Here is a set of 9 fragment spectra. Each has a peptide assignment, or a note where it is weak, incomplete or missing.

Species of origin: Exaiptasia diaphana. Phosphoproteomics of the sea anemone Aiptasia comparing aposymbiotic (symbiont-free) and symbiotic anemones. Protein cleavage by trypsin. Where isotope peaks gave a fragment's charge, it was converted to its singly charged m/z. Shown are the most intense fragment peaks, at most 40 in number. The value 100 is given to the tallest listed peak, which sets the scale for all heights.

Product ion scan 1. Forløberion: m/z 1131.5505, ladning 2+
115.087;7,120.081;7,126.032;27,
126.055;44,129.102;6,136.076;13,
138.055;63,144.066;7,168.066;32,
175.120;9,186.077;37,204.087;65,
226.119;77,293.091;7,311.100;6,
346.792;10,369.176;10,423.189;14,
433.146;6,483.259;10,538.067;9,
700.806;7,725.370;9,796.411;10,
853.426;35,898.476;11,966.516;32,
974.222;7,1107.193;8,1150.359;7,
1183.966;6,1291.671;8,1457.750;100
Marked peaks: [(175.120, "y1"), (369.176, "b4"), (725.370, "y7"), (796.411, "y8"), (853.426, "y9"), (898.476, "y18-H3PO4 2+"), (966.516, "y10"), (1291.671, "y13"), (1457.750, "y15-H3PO4")]
Call: (pyro)-QLGSPQLPS(ph)PLDIGAGAGEVHR
Estimated probability: 90%
Mods: cyclisation to pyroglutamate on the N-terminus and phosphorylation on S9
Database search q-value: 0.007
Species: Exaiptasia diaphana

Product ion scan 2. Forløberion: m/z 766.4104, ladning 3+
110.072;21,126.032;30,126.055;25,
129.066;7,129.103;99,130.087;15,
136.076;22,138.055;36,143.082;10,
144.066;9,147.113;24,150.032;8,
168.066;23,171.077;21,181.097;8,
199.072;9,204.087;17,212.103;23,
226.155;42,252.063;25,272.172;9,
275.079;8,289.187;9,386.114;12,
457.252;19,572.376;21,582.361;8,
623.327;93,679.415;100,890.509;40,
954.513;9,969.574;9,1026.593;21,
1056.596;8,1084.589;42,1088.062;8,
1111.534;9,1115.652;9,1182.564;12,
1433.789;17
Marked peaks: [(129.103, "y1-H2O"), (130.087, "y1-NH3"), (143.082, "int AA"), (147.113, "y1"), (212.103, "int PN"), (226.155, "int PK"), (289.187, "y3"), (457.252, "b4"), (582.361, "y6"), (623.327, "b6-H3PO4"), (679.415, "y7"), (890.509, "y9"), (1084.589, "b11-H3PO4"), (1111.534, "b10"), (1115.652, "y11"), (1182.564, "b11")]
Call: NVSRPS(ph)PPPVAPKPNPPPVAAK
Estimated probability: 90%
Mods: phosphorylation on S6
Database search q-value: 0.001
Species: Exaiptasia diaphana

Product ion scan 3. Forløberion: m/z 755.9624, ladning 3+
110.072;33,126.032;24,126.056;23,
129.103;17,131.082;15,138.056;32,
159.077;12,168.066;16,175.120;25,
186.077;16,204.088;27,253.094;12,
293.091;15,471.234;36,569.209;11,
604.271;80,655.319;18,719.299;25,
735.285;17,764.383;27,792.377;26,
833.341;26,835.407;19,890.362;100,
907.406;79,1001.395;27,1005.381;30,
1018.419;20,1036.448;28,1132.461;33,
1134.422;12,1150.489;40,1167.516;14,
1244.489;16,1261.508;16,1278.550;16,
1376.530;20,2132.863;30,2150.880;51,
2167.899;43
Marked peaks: [(110.072, "immonium H"), (131.082, "a2"), (159.077, "b2"), (175.120, "y1"), (253.094, "int HD"), (471.234, "b5-H3PO4"), (569.209, "b5"), (604.271, "y5"), (655.319, "b7-H3PO4"), (719.299, "y6"), (735.285, "b7-H2O"), (792.377, "b8-H3PO4"), (833.341, "y7"), (890.362, "b8"), (907.406, "b9-H3PO4"), (1001.395, "y9-NH3"), (1005.381, "b9"), (1018.419, "y9"), (1036.448, "b10-H3PO4"), (1132.461, "y10"), (1134.422, "b10"), (1150.489, "b11-H3PO4"), (1244.489, "y11-NH3"), (1261.508, "y11"), (1278.550, "b12-H3PO4"), (1376.530, "b12")]
Call: SASRS(ph)PSHDENQGNDGENER
Estimated probability: 80%
Next best: SAS(ph)RSPSHDENQGNDGENER (confidence 15%)
Same sequence; the site is what is uncertain.
Species: Exaiptasia diaphana

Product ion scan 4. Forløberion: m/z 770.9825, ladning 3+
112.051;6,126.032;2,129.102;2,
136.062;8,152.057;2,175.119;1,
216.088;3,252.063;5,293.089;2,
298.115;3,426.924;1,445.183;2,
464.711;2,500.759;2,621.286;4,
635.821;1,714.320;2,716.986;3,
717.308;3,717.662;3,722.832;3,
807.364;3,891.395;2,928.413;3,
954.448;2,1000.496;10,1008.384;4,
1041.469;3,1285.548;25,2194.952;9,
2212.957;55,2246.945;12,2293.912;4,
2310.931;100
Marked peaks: [(175.119, "y1"), (464.711, "b8-H3PO4 2+"), (621.286, "y5"), (807.364, "y6"), (928.413, "b8-H3PO4"), (954.448, "y7"), (1008.384, "b8-H2O"), (1041.469, "y8"), (1285.548, "y10"), (2310.931, "precursor")]
Call: RSS(ph)DDQKEPM(ox)SFWSETER
Estimated probability: 45%
Next best: RS(ph)SDDQKEPM(ox)SFWSETER (confidence 45%)
Same sequence; the site is what is uncertain.
Species: Exaiptasia diaphana

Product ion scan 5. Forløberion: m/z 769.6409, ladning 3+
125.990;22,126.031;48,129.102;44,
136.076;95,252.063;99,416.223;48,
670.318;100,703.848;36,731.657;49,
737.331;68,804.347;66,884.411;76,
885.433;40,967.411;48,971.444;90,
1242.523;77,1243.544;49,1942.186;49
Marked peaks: [(129.102, "y1-H2O"), (136.076, "immonium Y"), (670.318, "y5"), (804.347, "b10"), (884.411, "y7"), (967.411, "b11"), (971.444, "y8"), (1242.523, "y11-H3PO4")]
Call: KDSGASGSGGYDS(ph)SSDVDFNFK
Estimated probability: 40%
Next best: KDSGASGSGGYDSS(ph)SDVDFNFK (confidence 20%)
Same sequence; the site is what is uncertain.

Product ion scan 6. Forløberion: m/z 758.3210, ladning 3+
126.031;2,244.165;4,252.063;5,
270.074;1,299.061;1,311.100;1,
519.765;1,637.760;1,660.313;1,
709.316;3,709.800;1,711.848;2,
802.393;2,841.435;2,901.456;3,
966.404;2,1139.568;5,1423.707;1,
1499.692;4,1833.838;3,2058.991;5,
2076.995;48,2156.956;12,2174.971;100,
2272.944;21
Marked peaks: [(244.165, "y2"), (519.765, "y9 2+"), (637.760, "b12-H3PO4 2+"), (711.848, "y13-H3PO4 2+"), (802.393, "y7"), (901.456, "y8"), (966.404, "b18-H3PO4 2+"), (1139.568, "y10"), (2272.944, "precursor")]
Call: RAS(ph)VGSDVS(ph)DTHVDEEGKPK
Estimated probability: 40%
Next best: RASVGS(ph)DVS(ph)DTHVDEEGKPK (confidence 35%); RAS(ph)VGS(ph)DVSDTHVDEEGKPK (confidence 5%)
Same sequence; the site is what is uncertain.
Species: Exaiptasia diaphana

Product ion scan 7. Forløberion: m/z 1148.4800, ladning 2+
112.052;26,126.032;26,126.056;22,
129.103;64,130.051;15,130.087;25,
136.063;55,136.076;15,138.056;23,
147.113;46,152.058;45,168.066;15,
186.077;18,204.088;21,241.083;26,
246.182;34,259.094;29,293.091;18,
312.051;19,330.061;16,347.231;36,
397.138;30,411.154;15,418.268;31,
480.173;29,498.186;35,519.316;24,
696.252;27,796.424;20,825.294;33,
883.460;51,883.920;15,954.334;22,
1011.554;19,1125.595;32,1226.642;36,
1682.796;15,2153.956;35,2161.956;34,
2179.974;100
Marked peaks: [(129.103, "y1-H2O"), (130.087, "y1-NH3"), (136.076, "immonium Y"), (147.113, "y1"), (246.182, "y2"), (347.231, "y3"), (397.138, "b4-H3PO4"), (418.268, "y4"), (498.186, "b5-H3PO4"), (519.316, "y5"), (796.424, "y7"), (883.460, "y8"), (1011.554, "y9"), (1125.595, "y10"), (1226.642, "y11"), (1682.796, "y15-H2O")]
Call: (pyro)-QDST(ph)TSEEETNKSNYTATVK
Estimated probability: 35%
Next best: (pyro)-QDSTT(ph)SEEETNKSNYTATVK (confidence 25%); (pyro)-QDSTTS(ph)EEETNKSNYTATVK (confidence 20%); (pyro)-QDS(ph)TTSEEETNKSNYTATVK (confidence 15%)
Same sequence; the site is what is uncertain.

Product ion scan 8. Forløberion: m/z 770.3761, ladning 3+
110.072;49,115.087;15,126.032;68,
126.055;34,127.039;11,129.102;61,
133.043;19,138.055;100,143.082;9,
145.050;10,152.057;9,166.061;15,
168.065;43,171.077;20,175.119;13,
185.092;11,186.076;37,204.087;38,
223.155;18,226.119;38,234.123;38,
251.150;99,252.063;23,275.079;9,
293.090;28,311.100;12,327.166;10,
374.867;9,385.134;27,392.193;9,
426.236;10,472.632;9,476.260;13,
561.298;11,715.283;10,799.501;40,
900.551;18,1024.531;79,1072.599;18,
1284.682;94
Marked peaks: [(110.072, "immonium H"), (129.102, "y1-H2O"), (223.155, "a2"), (251.150, "b2"), (327.166, "int PTQ"), (385.134, "int PDGD"), (426.236, "int PTQV"), (476.260, "b4"), (799.501, "y7"), (900.551, "y8"), (1024.531, "b10-H3PO4"), (1072.599, "y10"), (1284.682, "y12")]
Call: LHPQPS(ph)PSTPDGDTPTQVVKK
Estimated probability: 45%
Next best: LHPQPSPST(ph)PDGDTPTQVVKK (confidence 35%); LHPQPSPS(ph)TPDGDTPTQVVKK (confidence 10%)
Same sequence; the site is what is uncertain.
Species: Exaiptasia diaphana

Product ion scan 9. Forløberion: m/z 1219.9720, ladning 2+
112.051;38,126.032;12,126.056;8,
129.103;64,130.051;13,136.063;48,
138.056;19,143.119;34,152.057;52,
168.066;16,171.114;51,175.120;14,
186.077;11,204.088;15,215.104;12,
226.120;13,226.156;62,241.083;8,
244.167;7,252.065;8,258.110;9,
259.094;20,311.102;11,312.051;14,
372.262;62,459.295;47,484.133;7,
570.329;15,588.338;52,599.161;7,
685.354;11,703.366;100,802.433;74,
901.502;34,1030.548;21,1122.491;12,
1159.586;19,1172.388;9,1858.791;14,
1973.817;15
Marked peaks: [(129.103, "y1-H2O"), (143.119, "a2"), (171.114, "b2"), (215.104, "int VD"), (226.156, "int PK"), (241.083, "int EE-H2O"), (259.094, "int EE"), (372.262, "y3"), (459.295, "y4"), (570.329, "y5-H2O"), (588.338, "y5"), (685.354, "y6-H2O"), (703.366, "y6"), (802.433, "y7"), (901.502, "y8"), (1030.548, "y9"), (1159.586, "y10")]
Call: AVVDSDS(ph)DDS(ph)EEEVVDESPKK
Estimated probability: 35%
Next best: AVVDS(ph)DS(ph)DDSEEEVVDESPKK (confidence 30%); AVVDS(ph)DSDDS(ph)EEEVVDESPKK (confidence 25%)
Same sequence; the site is what is uncertain.
Species: Exaiptasia diaphana